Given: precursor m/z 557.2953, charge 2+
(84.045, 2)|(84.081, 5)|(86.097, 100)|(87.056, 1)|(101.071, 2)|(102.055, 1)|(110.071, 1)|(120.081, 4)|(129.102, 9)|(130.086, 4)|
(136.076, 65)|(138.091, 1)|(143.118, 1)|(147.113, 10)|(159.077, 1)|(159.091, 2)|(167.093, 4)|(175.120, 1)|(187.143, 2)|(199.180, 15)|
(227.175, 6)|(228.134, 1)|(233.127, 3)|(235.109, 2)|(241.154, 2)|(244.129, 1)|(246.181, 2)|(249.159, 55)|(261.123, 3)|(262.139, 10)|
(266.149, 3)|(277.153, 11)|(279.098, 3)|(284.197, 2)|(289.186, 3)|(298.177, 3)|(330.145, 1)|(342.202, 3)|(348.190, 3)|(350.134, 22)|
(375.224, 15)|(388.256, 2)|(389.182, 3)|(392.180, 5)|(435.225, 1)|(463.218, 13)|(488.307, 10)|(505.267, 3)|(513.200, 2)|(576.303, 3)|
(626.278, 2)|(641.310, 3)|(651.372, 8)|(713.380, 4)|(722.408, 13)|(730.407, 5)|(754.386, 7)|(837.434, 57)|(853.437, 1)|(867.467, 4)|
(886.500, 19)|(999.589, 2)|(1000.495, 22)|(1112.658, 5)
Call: LYDAYLLDK, 99%
PTMs: none | Chemical formula: C53H80N10O16 | Residues whose order the peaks leave open: none
Fragment ions: imm K-17 (84.081), imm L/I (86.097), y1-18 (129.102), y1-17 (130.086), imm Y (136.076), y1 (147.113), int(LL-28) (199.180), int(LL) (227.175), int(AY) (235.109), y2-18 (244.129), a2 (249.159), y2 (262.139), b2 (277.153), int(YD) (279.098), int(LLD) (342.202), int(AYL) (348.190), int(YDA) (350.134), y3 (375.224), b3 (392.180), a4 (435.225), b4 (463.218), y4 (488.307), int(YLLD) (505.267), int(YDAY) (513.200), b5 (626.278), y5 (651.372), y6 (722.408), y7 (837.434), y8 (1000.495)

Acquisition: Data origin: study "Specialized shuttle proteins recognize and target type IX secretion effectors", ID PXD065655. The sample comes from Flavobacterium johnsoniae. Sample conditions: strain: CJ1827 (streptomycin-resistant derivative of ATCC 17061); material: cell lysate; medium: Casitone Yeast Extract (CYE); extract: anti-GFP co-immunoprecipitation after DSSO cross-linking. Digestion: trypsin. Measured on Q Exactive Plus. Fragments with a clear isotope pattern were recalculated as singly charged ions.